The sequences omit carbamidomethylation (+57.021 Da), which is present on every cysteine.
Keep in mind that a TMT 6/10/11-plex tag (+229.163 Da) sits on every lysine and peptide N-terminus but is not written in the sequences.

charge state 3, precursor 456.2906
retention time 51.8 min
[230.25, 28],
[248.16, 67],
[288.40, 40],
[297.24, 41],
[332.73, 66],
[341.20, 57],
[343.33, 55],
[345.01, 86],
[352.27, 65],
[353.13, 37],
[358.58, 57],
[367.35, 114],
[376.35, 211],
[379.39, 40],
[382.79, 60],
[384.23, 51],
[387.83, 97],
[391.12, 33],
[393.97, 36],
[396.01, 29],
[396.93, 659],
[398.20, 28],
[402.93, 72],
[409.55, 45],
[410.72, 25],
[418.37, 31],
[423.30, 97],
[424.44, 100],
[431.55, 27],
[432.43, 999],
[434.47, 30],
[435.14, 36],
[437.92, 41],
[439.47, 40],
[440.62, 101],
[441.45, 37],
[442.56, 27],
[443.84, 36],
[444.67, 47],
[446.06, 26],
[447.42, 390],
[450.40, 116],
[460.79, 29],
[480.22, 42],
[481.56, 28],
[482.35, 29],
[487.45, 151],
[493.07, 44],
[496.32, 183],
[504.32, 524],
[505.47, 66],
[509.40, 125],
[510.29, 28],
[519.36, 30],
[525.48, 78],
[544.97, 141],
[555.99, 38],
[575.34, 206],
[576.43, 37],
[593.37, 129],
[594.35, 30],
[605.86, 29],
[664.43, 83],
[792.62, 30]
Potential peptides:
1) HIIAQAGAK: 0.99
Theoretical neutral mass: 1365.8498 Da | Precursor mass error: +0.1 ppm | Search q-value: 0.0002 | Organism: Paratrimastix pyriformis | Observed mass: 1365.850 Da | Order not fixed by the main ion series: none
What each peak is: 432.43 is b(6)(2+); 396.93 is b(5)(2+); 504.32 is y(3); 447.42 is y(2); 376.35 is y(1); 575.34 is y(4); 496.32 is b(8)(2+); 487.45 is b(8)-H2O(2+); 593.37 is b(3); 450.40 is p-H2O(3+); 367.35 is b(1); 423.30 is b(6)-H2O(2+); 387.83 is y(6)(2+) or b(5)-H2O(2+); 664.43 is b(4); 505.47 is y(3) isotope; 332.73 is b(4)(2+); 352.27 is y(5)(2+); 480.22 is b(2); 576.43 is y(4) isotope; 594.35 is b(3) isotope; 460.79 is b(7)(2+)

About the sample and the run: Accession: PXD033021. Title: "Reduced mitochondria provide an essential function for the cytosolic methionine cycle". The sample material stems from Paratrimastix pyriformis. Experimental condition: material: cells; tmt channels: differential centrifugation subcellular fractions (LOPIT). Protease for the digest: trypsin. Mass spectrometer Orbitrap Fusion, fragmentation CID. Fragment m/z values are accurate only to about 0.5.